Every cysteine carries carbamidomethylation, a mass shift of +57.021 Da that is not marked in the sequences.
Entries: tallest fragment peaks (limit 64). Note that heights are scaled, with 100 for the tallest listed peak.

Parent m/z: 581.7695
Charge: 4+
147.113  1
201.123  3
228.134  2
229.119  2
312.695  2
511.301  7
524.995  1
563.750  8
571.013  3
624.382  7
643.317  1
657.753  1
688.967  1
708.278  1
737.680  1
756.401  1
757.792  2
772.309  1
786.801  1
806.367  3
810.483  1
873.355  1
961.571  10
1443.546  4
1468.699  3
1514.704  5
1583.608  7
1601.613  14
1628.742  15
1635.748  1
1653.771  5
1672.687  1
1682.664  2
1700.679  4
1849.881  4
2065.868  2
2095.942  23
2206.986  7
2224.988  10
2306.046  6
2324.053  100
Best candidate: VEDMAELTCLNEASVLHNLK with a calcium ion in place of two protons (+37.947 Da) (unlocalised) 0.40
Fragment annotation: y1 (147.113) | a2 (201.123) | b2 (229.119) | y5++ (312.695) | y4 (511.301) | y5 (624.382) | y7 (810.483) | b12 (1443.546) | b14-H2O (1583.608) | b14 (1601.613) | a15 (1672.687) | b15-H2O (1682.664) | b15 (1700.679) | y16 (1849.881) | y18 (2095.942) | y19-H2O (2206.986) | y19 (2224.988) | prec (2324.053)

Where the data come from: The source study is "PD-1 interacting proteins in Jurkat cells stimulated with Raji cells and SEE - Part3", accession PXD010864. Sample species: Homo sapiens. Recorded for this sample: strain: Jurkat T cells with Raji B cells; material: cell lysate; extract: Strep-Tactin affinity purification of PD-1 complexes. Proteolytic enzyme: trypsin. Recorded on Orbitrap Fusion Lumos. Fragment m/z values are singly charged equivalents where a charge could be assigned, and as recorded otherwise.